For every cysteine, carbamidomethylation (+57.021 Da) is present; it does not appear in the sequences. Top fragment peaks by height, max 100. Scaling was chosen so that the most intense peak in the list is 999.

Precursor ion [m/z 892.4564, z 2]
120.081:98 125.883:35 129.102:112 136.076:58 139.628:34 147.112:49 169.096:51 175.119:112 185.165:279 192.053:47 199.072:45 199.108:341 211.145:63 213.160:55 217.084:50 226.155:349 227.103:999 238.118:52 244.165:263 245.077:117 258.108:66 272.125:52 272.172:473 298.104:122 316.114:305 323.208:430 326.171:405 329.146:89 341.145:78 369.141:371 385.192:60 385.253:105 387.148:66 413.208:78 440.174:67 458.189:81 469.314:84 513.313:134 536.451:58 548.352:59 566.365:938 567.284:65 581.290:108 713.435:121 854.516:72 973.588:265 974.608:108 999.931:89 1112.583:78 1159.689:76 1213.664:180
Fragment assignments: 175.12 = y1, 217.08 = a2, 245.08 = b2, 258.11 = internal-DAA, 272.17 = y2, 298.10 = b3-H2O, 316.11 = b3, 329.15 = internal-DAAA, 369.14 = b4-H2O, 385.25 = y3, 387.15 = b4, 440.17 = b5-H2O, 458.19 = b5, 513.31 = y4, 854.52 = y7, 1112.58 = y9, 1213.66 = y10
Call: EDAAAITEEDLLQIPR
Est. probability: 99%
Chemical formula: C76H126N20O29; Monoisotopic mass: 1782.9000 Da; Precursor mass error: -1.0 ppm; Share of listed intensity explained: 29%; Bonds covered: 11 of 15; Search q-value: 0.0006; Precursor neutral mass: 1782.898 Da; Order taken from the database: E1-D2, D10-L12

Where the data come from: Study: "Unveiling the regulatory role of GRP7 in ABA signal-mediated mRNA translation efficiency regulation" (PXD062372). Species: Arabidopsis thaliana. Sample conditions: material: seedlings, 3 days old; strain: Col-0; genotype: wild type (no FLAG tag); extract: anti-FLAG immunoprecipitate; method: in-gel digest, nanoLC-MS/MS Q Exactive. The peptides come from proteins digested with trypsin. Frag. method: HCD.